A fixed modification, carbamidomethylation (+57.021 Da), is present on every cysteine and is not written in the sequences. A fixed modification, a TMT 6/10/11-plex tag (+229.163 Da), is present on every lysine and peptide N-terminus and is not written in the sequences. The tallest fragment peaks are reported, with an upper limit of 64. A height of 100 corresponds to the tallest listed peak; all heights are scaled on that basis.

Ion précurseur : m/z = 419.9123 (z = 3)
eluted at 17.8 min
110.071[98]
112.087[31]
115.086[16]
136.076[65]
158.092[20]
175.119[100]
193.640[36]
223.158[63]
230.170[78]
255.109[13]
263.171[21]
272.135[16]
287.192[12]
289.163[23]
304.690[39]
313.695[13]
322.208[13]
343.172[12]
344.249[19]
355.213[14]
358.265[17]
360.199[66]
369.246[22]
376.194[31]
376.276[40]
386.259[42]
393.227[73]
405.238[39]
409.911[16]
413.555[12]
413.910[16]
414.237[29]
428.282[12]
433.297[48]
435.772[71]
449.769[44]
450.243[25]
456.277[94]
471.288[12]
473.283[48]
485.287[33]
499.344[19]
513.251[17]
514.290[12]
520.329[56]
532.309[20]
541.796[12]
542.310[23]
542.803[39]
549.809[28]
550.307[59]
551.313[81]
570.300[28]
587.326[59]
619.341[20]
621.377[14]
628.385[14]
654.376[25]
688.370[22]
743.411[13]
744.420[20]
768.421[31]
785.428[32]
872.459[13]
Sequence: RSPTNLANR, probability 99%
Mods: only the fixed ones
Error: -0.1 ppm
Matched intensity: 44%
Cleavages seen: 8 of 8
Protein match: Basement membrane-specific heparan sulfate proteoglycan core protein (Hspg2, Q05793)
Protein positions: 3029-3037
Taxon: Mus musculus
Order not fixed by the main ion series: none
Peak assignments:
mz,ion
175.119,y1
289.163,y2
360.199,y3
473.283,y4
587.326,y5
688.370,y6
785.428,y7
872.459,y8
193.640,b1²⁺
393.227,b5²⁺
449.769,b6²⁺
485.287,b7²⁺
542.310,b8²⁺
158.092,y1-NH3
272.135,y2-NH3
343.172,y3-NH3
570.300,y5-NH3
456.277,b2-NH3
654.376,b4-NH3
768.421,b5-NH3
413.910,p-H2O³⁺
414.237,p-NH3³⁺
112.087,immonium R-NH3
230.170,tag ion

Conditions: The sample derives from Mus musculus. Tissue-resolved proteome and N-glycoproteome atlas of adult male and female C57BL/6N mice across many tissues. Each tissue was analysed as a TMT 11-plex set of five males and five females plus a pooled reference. Sample details: strain: C57BL/6N; sex: male and female mixed in TMT set. Proteolysis: trypsin. The measurements used Orbitrap Exploris 240 as the mass spectrometer and HCD for fragmentation.